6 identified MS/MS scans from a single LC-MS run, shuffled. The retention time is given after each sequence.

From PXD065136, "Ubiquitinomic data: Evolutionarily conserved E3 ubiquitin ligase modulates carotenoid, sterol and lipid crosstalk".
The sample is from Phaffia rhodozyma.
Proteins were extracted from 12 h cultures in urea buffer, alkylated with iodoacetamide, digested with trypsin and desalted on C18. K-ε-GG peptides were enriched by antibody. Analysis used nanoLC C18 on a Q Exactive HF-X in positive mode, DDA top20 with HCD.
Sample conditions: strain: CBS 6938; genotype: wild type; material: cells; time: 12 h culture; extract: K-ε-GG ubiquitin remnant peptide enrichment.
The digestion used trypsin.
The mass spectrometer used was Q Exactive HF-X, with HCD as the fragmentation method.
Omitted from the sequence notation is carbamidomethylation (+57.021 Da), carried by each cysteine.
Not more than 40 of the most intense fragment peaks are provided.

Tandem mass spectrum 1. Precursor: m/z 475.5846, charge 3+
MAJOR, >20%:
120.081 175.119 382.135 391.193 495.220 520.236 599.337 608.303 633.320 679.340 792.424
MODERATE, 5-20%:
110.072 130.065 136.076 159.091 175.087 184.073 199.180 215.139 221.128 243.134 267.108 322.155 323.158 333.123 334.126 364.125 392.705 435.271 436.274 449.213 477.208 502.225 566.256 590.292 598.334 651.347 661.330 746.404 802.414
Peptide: EHDILALLESER 0.99
Marked peaks: 175.119 -> y1, 391.193 -> y3, 520.236 -> y4, 633.320 -> y5, 746.404 -> y6, 267.108 -> b2, 382.135 -> b3, 495.220 -> b4, 608.303 -> b5, 679.340 -> b6, 792.424 -> b7, 502.225 -> y4-H2O, 364.125 -> b3-H2O, 477.208 -> b4-H2O, 590.292 -> b5-H2O, 661.330 -> b6-H2O, 651.347 -> a6, 215.139 -> internal-LE-CO, 243.134 -> internal-LE, 110.072 -> imm. H
Eluted at 85.7 min

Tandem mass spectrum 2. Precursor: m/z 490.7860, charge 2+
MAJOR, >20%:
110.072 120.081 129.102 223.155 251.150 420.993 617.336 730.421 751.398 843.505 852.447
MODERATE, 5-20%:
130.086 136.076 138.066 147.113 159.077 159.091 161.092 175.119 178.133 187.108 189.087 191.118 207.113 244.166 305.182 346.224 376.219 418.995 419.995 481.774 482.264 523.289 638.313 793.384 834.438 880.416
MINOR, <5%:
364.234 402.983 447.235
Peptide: HLLGGQSIR 0.98
Marked peaks: 175.119 -> y1, 617.336 -> y6, 730.421 -> y7, 843.505 -> y8, 251.150 -> b2, 364.234 -> b3, 346.224 -> b3-H2O, 223.155 -> a2, 110.072 -> imm. H
Eluted at 27.1 min

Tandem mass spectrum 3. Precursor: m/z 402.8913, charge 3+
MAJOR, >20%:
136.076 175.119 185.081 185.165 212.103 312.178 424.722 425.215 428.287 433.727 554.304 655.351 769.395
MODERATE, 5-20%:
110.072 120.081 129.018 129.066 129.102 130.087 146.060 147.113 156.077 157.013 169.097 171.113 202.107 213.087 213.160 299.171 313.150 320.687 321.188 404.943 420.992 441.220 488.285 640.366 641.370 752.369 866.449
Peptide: VIGAPNTLEHR 0.99
Marked peaks: 175.119 -> y1, 312.178 -> y2, 441.220 -> y3, 554.304 -> y4, 655.351 -> y5, 769.395 -> y6, 866.449 -> y7, 433.727 -> y7(2+), 213.160 -> b2, 752.369 -> y6-NH3, 424.722 -> y7-H2O(2+), 425.215 -> y7-NH3(2+), 185.165 -> a2, 129.066 -> internal-GA, 169.097 -> internal-AP, 171.113 -> internal-IG, 212.103 -> internal-PN, 313.150 -> internal-PNT, 110.072 -> imm. H
Eluted at 33.4 min

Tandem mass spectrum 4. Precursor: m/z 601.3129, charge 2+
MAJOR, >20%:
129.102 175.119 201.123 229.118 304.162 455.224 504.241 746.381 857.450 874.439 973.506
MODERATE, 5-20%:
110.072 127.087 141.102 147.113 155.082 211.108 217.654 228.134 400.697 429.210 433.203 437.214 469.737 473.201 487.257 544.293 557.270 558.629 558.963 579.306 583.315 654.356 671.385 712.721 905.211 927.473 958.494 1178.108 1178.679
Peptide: VEVQK[GG]AEER 0.99
Marked peaks: 175.119 -> y1, 304.162 -> y2, 433.203 -> y3, 504.241 -> y4, 746.381 -> y5, 874.439 -> y6, 973.506 -> y7, 487.257 -> y7(2+), 229.118 -> b2, 429.210 -> y6-NH3(2+), 211.108 -> b2-H2O, 201.123 -> a2, 228.134 -> internal-VQ
Eluted at 12.9 min

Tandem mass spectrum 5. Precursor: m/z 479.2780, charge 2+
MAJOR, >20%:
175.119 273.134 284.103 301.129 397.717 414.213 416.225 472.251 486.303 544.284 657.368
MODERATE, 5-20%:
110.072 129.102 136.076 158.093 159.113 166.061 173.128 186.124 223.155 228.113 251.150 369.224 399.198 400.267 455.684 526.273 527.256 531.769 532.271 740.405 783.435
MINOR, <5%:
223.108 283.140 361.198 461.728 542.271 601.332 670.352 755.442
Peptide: SLRDPTLR 0.99
Marked peaks: 175.119 -> y1, 486.303 -> y4, 601.332 -> y5, 472.251 -> b4, 670.352 -> b6, 783.435 -> b7, 158.093 -> y1-NH3, 740.405 -> y6-NH3, 228.113 -> b4-NH3(2+), 173.128 -> a2, 755.442 -> a7
Eluted at 24.3 min

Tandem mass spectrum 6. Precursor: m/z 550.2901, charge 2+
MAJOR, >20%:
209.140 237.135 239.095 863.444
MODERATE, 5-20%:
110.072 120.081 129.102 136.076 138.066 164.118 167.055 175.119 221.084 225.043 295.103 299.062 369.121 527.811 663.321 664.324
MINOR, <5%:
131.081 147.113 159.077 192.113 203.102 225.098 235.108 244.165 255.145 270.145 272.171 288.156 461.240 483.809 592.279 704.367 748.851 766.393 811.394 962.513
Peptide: HVPSYLMPR 0.99
Marked peaks: 175.119 -> y1, 272.171 -> y2, 766.393 -> y6, 863.444 -> y7, 962.513 -> y8, 237.135 -> b2, 255.145 -> y2-NH3, 209.140 -> a2, 461.240 -> internal-PSYL, 592.279 -> internal-PSYLM, 110.072 -> imm. H, 136.076 -> imm. Y
Eluted at 47.2 min